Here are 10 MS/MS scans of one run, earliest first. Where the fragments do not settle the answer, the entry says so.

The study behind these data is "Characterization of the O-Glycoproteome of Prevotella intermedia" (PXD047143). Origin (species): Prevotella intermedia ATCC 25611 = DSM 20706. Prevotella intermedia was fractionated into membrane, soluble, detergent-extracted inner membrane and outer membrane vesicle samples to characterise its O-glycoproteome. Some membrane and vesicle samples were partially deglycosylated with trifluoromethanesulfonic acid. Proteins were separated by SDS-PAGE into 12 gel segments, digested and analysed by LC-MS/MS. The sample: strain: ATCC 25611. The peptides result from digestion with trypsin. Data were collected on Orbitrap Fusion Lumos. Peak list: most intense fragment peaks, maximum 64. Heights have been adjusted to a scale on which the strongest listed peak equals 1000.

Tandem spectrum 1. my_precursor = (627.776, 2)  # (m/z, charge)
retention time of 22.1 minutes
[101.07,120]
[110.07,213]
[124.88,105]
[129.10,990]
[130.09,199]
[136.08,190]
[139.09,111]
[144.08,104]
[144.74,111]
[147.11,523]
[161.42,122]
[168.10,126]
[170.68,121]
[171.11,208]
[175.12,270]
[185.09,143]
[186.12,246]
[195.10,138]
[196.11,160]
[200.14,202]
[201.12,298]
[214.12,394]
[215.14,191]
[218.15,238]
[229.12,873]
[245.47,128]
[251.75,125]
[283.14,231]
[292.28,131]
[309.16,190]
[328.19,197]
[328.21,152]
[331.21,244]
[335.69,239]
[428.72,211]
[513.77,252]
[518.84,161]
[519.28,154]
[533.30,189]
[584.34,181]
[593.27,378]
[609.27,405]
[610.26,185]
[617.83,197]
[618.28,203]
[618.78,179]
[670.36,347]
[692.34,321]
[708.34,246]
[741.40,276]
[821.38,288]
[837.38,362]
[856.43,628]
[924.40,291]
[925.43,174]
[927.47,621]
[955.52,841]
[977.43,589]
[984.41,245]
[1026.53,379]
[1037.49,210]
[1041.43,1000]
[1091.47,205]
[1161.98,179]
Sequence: VNGM[Oxidation]EVDM[Dioxidation]GVR
Confidence in the match: probable
Not ruled out: n/a
Matched intensity: 24%
Interpreted peaks: 1041.43 -> y9; 977.43 -> y9-64; 609.27 -> y5; 214.12 -> b2; 837.38 -> y7; 175.12 -> y1; 186.12 -> a2; 708.34 -> y6; 984.41 -> y8; 331.21 -> y3; 618.78 -> prec-18(2+); 196.11 -> b2-18

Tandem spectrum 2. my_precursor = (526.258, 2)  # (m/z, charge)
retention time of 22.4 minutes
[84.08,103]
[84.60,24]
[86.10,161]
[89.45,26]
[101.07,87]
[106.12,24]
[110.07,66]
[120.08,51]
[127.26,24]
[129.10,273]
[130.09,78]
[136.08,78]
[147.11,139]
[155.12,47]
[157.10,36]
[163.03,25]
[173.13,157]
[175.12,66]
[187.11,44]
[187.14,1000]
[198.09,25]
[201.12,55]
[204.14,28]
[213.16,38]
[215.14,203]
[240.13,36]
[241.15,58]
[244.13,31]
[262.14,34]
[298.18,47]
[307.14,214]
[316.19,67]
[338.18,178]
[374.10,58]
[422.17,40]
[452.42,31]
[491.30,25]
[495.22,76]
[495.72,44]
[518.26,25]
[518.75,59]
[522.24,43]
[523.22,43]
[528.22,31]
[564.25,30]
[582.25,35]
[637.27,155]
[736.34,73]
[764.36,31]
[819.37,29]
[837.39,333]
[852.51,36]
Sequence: TITVNTN[Deamidated]C[Carbamidomethyl]K
Confidence in the match: probable
Not ruled out: n/a
Matched intensity: 67%
Interpreted peaks: 187.14 -> a2; 837.39 -> y7; 129.10 -> y1-18; 307.14 -> y2; 215.14 -> b2; 86.10 -> L/I immonium; 173.13 -> int TV-28; 637.27 -> y5; 147.11 -> y1; 84.08 -> K-17 immonium; 130.09 -> y1-17; 736.34 -> y6; 316.19 -> b3; 201.12 -> int TV; 298.18 -> b3-18; 523.22 -> y4; 422.17 -> y3; 819.37 -> y7-18

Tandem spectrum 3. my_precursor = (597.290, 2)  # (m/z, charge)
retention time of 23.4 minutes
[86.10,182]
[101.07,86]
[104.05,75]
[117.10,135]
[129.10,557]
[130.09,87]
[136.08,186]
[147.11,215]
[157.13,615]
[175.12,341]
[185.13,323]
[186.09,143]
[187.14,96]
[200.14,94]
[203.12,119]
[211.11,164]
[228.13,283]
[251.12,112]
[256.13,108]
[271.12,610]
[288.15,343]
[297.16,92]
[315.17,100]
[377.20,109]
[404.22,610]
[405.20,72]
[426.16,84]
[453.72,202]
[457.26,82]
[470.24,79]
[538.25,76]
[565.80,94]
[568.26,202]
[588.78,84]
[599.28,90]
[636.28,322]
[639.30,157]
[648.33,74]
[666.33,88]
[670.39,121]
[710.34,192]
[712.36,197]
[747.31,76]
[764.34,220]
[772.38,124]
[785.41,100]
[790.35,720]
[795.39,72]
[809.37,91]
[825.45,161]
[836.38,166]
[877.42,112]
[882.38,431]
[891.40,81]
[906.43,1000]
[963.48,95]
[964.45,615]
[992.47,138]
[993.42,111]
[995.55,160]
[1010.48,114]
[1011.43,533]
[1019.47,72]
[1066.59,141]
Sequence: MRPE[Methyl]FDTQR
Confidence in the match: probable
Not ruled out: n/a
Matched intensity: 33%
Interpreted peaks: 906.43 -> y7; 790.35 -> b6; 271.12 -> b2-17; 404.22 -> y3; 288.15 -> b2; 175.12 -> y1; 453.72 -> y7(2+); 251.12 -> y4-18(2+); 809.37 -> y6; 666.33 -> y5; 101.07 -> Q immonium; 891.40 -> b7; 104.05 -> M immonium; 1019.47 -> b8

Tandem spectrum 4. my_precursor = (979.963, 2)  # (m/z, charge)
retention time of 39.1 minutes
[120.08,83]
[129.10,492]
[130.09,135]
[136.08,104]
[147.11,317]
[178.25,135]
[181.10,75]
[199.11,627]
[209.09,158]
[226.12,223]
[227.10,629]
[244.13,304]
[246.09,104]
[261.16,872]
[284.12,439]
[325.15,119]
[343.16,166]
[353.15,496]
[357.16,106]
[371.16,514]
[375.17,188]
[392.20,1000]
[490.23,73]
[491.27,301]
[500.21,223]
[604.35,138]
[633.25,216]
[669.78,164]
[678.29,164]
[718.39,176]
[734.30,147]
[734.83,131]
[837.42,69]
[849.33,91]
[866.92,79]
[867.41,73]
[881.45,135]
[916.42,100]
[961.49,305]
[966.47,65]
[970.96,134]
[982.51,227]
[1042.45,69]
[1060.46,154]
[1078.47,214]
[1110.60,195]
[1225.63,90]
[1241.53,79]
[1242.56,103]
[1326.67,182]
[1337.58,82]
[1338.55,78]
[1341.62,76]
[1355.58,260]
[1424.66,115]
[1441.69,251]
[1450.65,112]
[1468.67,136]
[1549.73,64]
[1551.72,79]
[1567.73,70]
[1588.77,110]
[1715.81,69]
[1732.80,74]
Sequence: [Delta:H(2)C(2)]-EAGSFDTDKTYNLVMNK
Confidence in the match: likely
Not ruled out: n/a
Interpreted peaks: 392.20 -> y3; 261.16 -> y2; 227.10 -> b2; 199.11 -> a2; 371.16 -> b4; 353.15 -> b4-18; 129.10 -> y1-18; 284.12 -> b3; 147.11 -> y1; 244.13 -> y2-17; 491.27 -> y4; 1355.58 -> b12; 1441.69 -> y12; 982.51 -> y8; 500.21 -> b5-18; 633.25 -> b6; 1078.47 -> b10; 1110.60 -> y9; 375.17 -> y3-17; 1326.67 -> y11; 718.39 -> y6; 343.16 -> a4; 678.29 -> b12(2+); 669.78 -> b12-17(2+); 209.09 -> b2-18; 1060.46 -> b10-18; 734.30 -> b7; 604.35 -> y5; 1468.67 -> b13; 130.09 -> y1-17; 881.45 -> y7; 970.96 -> prec-18(2+); 734.83 -> b13(2+); 1450.65 -> b13-18; 1588.77 -> y13; 246.09 -> int MN; 136.08 -> Y immonium; 849.33 -> b8; 1225.63 -> y10; 120.08 -> F immonium; 1337.58 -> b12-18; 866.92 -> y15(2+); 1241.53 -> b11; 1338.55 -> b12-17; 1567.73 -> b14; 1715.81 -> y15-17; 1549.73 -> b14-18

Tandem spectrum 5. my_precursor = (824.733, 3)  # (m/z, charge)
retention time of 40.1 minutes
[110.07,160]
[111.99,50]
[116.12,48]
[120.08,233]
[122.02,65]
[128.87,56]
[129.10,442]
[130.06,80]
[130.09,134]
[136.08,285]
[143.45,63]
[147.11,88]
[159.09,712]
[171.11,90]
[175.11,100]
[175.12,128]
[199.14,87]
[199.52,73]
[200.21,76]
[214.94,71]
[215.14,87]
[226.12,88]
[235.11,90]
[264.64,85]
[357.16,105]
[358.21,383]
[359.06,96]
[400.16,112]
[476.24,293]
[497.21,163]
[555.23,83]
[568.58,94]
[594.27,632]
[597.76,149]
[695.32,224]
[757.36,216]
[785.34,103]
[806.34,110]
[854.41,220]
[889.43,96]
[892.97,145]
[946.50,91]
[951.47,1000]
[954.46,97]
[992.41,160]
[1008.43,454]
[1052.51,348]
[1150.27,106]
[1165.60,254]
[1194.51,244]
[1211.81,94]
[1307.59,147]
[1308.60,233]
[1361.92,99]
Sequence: TTDGKDM[Dioxidation]QVWIITPPHFDPNK
Confidence in the match: unlikely
Not ruled out: n/a
Interpreted peaks: 951.47 -> y8; 159.09 -> W immonium; 594.27 -> int PPHFD; 1008.43 -> b9; 129.10 -> y1-18; 358.21 -> y3; 1052.51 -> y9; 476.24 -> y8(2+); 1165.60 -> y10; 1194.51 -> b10; 1308.60 -> b11 13C; 120.08 -> F immonium; 854.41 -> y7; 757.36 -> y6; 497.21 -> int PHFD; 110.07 -> H immonium; 597.76 -> b10(2+); 1307.59 -> b11; 130.09 -> y1-17; 400.16 -> int HFD; 175.11 -> a2; 147.11 -> y1; 215.14 -> int IT

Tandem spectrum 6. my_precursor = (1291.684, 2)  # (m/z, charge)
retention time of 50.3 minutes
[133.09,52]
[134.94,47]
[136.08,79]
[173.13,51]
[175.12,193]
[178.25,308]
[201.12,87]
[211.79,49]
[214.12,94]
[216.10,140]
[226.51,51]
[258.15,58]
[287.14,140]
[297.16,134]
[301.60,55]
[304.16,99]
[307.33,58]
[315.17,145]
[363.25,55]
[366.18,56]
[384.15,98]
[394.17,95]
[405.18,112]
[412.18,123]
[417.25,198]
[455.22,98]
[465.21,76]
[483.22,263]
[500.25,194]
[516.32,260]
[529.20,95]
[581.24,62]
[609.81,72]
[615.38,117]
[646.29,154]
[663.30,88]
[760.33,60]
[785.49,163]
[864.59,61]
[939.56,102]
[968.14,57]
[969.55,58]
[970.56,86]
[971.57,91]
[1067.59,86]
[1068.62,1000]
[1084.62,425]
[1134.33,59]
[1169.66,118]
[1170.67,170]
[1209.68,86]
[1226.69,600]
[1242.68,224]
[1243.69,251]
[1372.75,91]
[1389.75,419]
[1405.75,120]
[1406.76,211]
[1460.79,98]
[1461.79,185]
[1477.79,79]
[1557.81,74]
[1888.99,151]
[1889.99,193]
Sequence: TVSFEKGGVTNAYGTPWGLVVLER picked at isotope +2
Confidence in the match: confident
Not ruled out: n/a
Matched intensity: 54%
Interpreted peaks: 1068.62 -> y9; 1226.69 -> y11; 1389.75 -> y12; 516.32 -> y4; 417.25 -> y3; 175.12 -> y1; 1889.99 -> y18 13C; 1461.79 -> y13 13C; 1170.67 -> y10 13C; 785.49 -> y7; 1888.99 -> y18; 315.17 -> int EKG; 216.10 -> int TN; 287.14 -> y2-17; 297.16 -> int EKG-18; 1169.66 -> y10; 615.38 -> y5; 304.16 -> y2; 1460.79 -> y13; 214.12 -> int GGV; 971.57 -> y8; 201.12 -> b2; 136.08 -> Y immonium; 1557.81 -> y14-17; 258.15 -> int EK; 173.13 -> a2

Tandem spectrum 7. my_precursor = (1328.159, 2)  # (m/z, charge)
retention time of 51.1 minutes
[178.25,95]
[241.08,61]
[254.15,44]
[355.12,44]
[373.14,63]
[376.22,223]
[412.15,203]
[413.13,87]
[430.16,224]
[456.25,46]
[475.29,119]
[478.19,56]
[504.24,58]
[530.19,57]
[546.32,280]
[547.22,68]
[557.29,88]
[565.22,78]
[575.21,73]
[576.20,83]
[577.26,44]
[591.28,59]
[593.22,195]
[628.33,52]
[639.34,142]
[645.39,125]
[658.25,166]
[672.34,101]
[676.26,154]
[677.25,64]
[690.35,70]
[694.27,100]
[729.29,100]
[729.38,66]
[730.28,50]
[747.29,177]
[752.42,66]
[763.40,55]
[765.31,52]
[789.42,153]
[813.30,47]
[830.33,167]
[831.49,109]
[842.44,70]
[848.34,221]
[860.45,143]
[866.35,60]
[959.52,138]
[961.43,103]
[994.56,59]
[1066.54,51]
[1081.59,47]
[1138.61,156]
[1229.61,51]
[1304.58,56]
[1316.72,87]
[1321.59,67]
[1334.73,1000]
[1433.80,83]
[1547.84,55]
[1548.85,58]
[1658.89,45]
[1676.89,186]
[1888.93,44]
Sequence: [Acetyl]-TDNGYTATIENVPVGSYSVVAVGTAK
Confidence in the match: likely
Not ruled out: n/a
Interpreted peaks: 1334.73 -> y14; 546.32 -> y6; 430.16 -> b4; 376.22 -> y4; 848.34 -> b8-18; 412.15 -> b4-18; 593.22 -> b5; 1676.89 -> y17; 747.29 -> b7-18; 1138.61 -> y12; 676.26 -> b6-18; 645.39 -> y7; 475.29 -> y5; 831.49 -> y9; 961.43 -> b9-18; 694.27 -> b6; 413.13 -> b4-17; 1316.72 -> y14-18; 576.20 -> b5-17; 1433.80 -> y15; 565.22 -> a5; 575.21 -> b5-18; 1321.59 -> b12; 677.25 -> b6-17; 373.14 -> b3; 241.08 -> b2-18; 866.35 -> b8; 591.28 -> int PVGSYS; 994.56 -> y10; 1548.85 -> y16 13C; 504.24 -> int PVGSY; 1547.84 -> y16; 765.31 -> b7; 1081.59 -> y11; 456.25 -> int IENV; 1658.89 -> y17-18; 254.15 -> int PVG; 355.12 -> b3-18

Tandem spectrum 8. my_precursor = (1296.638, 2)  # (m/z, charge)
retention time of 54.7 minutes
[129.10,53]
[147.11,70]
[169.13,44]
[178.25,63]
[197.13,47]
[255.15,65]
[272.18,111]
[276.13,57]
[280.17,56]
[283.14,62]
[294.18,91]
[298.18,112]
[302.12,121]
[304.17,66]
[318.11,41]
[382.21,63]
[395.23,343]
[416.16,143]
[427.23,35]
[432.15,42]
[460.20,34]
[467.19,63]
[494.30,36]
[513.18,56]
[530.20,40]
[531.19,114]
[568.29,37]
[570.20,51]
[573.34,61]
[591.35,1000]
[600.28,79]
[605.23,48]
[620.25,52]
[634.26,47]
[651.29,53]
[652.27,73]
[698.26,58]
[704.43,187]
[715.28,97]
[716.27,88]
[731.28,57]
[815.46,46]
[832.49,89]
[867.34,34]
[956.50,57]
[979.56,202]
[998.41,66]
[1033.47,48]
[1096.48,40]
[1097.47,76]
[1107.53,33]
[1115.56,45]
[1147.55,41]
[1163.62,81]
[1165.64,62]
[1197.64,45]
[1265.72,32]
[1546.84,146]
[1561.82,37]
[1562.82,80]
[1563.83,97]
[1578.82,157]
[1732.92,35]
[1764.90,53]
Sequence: WIPGM[Oxidation]NNGQPANVW[Dioxidation]FQLPVTFK
Confidence in the match: unlikely
Not ruled out: W[Dioxidation]IPGM[Oxidation]NNGQPANVWFQLPVTFK [unlikely]
The site of the modification is ambiguous.
Interpreted peaks, taking the likeliest candidate: 591.35 -> y5; 395.23 -> y3; 979.56 -> y8; 704.43 -> y6; 1578.82 -> y13; 416.16 -> int PGM[Oxidation]N; 302.12 -> int PGM[Oxidation]; 298.18 -> int PVT; 272.18 -> a2; 294.18 -> y2; 832.49 -> y7; 600.28 -> int PANVW[Dioxidation]; 147.11 -> y1; 382.21 -> int PANV; 283.14 -> int GQP; 573.34 -> y5-18; 276.13 -> int FQ; 280.17 -> int PVT-18; 129.10 -> y1-18; 197.13 -> int PV; 815.46 -> y7-17; 169.13 -> int PV-28; 530.20 -> int PGM[Oxidation]NN; 494.30 -> y4

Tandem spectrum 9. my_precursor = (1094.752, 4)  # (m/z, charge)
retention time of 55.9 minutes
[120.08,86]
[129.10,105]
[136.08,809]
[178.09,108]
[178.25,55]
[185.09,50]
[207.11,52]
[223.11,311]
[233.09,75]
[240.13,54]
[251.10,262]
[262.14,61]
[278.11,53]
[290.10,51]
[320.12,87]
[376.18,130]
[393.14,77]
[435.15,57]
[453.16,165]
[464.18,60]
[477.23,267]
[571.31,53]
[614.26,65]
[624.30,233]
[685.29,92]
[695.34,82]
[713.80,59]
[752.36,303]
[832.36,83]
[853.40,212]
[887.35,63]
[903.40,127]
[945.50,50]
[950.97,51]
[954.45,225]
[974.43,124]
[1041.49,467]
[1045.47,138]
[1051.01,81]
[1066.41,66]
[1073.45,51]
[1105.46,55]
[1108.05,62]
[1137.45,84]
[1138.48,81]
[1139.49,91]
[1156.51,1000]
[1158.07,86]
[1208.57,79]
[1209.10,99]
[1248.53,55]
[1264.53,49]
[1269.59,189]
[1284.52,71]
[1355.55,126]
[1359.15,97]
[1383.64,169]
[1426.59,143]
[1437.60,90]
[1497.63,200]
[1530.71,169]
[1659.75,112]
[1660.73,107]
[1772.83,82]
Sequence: YSSDPSEYHAFAAAYNDATTIAEKLEFNIN[Deamidated]STTGAFTNDK
Confidence in the match: confident
Not ruled out: n/a
Matched intensity: 82%
Interpreted peaks: 1156.51 -> y11; 136.08 -> Y immonium; 1041.49 -> y10; 223.11 -> a2; 752.36 -> y7; 477.23 -> y4; 251.10 -> b2; 624.30 -> y5; 954.45 -> y9; 853.40 -> y8; 1497.63 -> b14; 1269.59 -> y12; 1383.64 -> y13; 1530.71 -> y14; 453.16 -> b4; 1426.59 -> b13; 376.18 -> y3; 1355.55 -> b12; 1659.75 -> y15; 129.10 -> y1-18; 685.29 -> int PSEYHA; 1139.49 -> y11-17; 320.12 -> b3-18; 120.08 -> F immonium; 1158.07 -> y21(2+); 1137.45 -> b10; 695.34 -> y6; 1772.83 -> y16; 1051.01 -> y19(2+); 1138.48 -> b21(2+); 393.14 -> int YND; 233.09 -> b2-18; 1284.52 -> b11; 1066.41 -> b9; 614.26 -> int PSEYH; 262.14 -> y2; 464.18 -> int AYND; 713.80 -> b13(2+); 435.15 -> b4-18; 278.11 -> int YN; 290.10 -> int SSD; 950.97 -> y17(2+); 1073.45 -> b20-17(2+); 185.09 -> int PS

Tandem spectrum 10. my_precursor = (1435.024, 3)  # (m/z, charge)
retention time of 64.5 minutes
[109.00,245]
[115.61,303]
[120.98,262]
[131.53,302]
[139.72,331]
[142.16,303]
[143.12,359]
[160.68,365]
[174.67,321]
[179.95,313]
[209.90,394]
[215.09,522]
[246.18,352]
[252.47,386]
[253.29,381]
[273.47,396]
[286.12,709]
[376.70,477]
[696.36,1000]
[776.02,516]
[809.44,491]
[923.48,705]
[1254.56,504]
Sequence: MTAVEAGISNDLHYLSGSTVNENIETLM[Oxidation]QMINLSFTDVK picked at isotope +1
Confidence in the match: unlikely
Not ruled out: MTAVEAGISNDLHYLSGSTVNENIETLMQM[Oxidation]INLSFTDVK picked at isotope +1 [unlikely]
The site of the modification is ambiguous.
Interpreted peaks, taking the likeliest candidate: 696.36 -> y6; 286.12 -> b3-18; 923.48 -> y8; 215.09 -> b2-18; 809.44 -> y7; 246.18 -> y2